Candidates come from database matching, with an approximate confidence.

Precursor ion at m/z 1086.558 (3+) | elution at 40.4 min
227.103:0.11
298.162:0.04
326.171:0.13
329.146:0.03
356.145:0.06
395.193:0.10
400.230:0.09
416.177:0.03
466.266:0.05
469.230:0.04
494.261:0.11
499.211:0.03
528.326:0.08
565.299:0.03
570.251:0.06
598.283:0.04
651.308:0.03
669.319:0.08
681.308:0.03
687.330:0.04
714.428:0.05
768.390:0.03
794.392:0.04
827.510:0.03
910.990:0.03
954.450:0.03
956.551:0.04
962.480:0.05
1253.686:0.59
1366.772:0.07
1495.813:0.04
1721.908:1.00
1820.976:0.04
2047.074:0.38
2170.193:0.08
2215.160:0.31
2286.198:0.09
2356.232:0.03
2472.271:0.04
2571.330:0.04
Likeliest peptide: AAADSATVVDAAPAPEVPEEIPAEEISVKPQR 99%
PTMs: none | Elemental formula: C141H229N37O51 | Intensity explained: 90% | Bonds covered: 17 of 31 | From protein: H15 domain-containing protein (LOC112274026, A0A2K1IQP4) | Measured neutral mass: 3256.652 Da
Identified fragments:
- y(3) +PQR, 400.230
- y(4) +K, 528.326
- y(6) +SV, 714.428
- y(7) +I, 827.510
- y(8) +E, 956.551
- y(11) +PAE, 1253.686
- y(12) +I, 1366.772
- y(13) +E, 1495.813
- y(15) +PE, 1721.908
- y(16) +V, 1820.976
- y(16)(2+), 910.990
- y(18) +PE, 2047.074
- y(20) +PA, 2215.160
- y(21) +A, 2286.198
- y(23) +DA, 2472.271
- y(24) +V, 2571.330
- b(4), 329.146
- b(5) +S, 416.177
- b(8) +ATV, 687.330
- b(7)-H2O, 570.251
- b(8)-H2O, 669.319
- b(9)-H2O, 768.390
- b(11)-H2O, 954.450
- int. PE, 227.103
- int. PEV, 326.171
- int. PEE, 356.145
- int. PAPE, 395.193
- int. PEEI, 469.230
- int. PAPEV, 494.261
- int. PEVPEE, 681.308

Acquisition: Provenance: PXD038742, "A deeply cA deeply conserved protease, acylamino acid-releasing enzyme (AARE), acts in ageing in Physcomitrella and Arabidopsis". The sample: organism: Physcomitrella patens. Cleaved with trypsin. The instrument used was Q Exactive.